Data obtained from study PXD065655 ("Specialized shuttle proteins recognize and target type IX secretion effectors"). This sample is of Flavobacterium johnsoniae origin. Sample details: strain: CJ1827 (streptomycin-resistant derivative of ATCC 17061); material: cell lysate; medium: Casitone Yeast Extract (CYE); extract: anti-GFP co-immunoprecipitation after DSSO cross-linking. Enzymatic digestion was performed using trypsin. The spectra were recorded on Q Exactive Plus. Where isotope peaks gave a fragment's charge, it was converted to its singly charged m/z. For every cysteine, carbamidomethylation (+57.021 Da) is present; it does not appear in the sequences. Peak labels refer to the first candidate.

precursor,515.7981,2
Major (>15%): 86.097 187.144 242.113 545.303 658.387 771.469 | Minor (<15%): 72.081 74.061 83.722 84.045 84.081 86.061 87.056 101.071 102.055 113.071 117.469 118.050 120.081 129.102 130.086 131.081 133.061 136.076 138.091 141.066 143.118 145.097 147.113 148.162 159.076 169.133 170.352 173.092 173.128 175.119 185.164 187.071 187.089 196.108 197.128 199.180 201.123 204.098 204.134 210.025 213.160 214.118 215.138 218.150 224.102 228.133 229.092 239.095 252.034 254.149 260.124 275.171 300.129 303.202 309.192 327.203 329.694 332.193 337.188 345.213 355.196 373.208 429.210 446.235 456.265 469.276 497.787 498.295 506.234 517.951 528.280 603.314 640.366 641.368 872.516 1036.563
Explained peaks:
immonium V 72.081
immonium T 74.061
immonium K-NH3 84.081
immonium L/I 86.097
immonium N 87.056
y_1-H2O 129.102
y_1-NH3 130.086
a_2 131.081
b_2-H2O 141.066
y_1 147.113
b_2 159.076
internal IV-CO 185.164
internal TI-CO 187.144
internal TI-H2O 197.128
y_2-NH3 201.123
internal IV 213.160
internal VN 214.118
internal TI 215.138
y_2 218.150
internal NGG 229.092
b_3-H2O 242.113
b_3 260.124
y_3 275.171
internal NGGA 300.129
internal IVN 327.203
y_7 2+ 329.694
y_4 332.193
a_4 345.213
b_4-H2O 355.196
b_4 373.208
y_5-NH3 429.210
y_5 446.235
y_6-NH3 528.280
y_6 545.303
y_7 658.387
y_8 771.469
y_9 872.516
Candidate: GTTIIVNGGAK
Posterior probability: 99%
Mods: none | Elemental formula: C44H79N13O15 | Precursor error: -0.2 ppm | Share of listed intensity explained: 72% | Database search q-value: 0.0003 | Source protein: HmuY protein (BKM63_02615, A0A1J7CNH2) | Taxon: Flavobacterium johnsoniae | Stretches of unproven order: G1-T2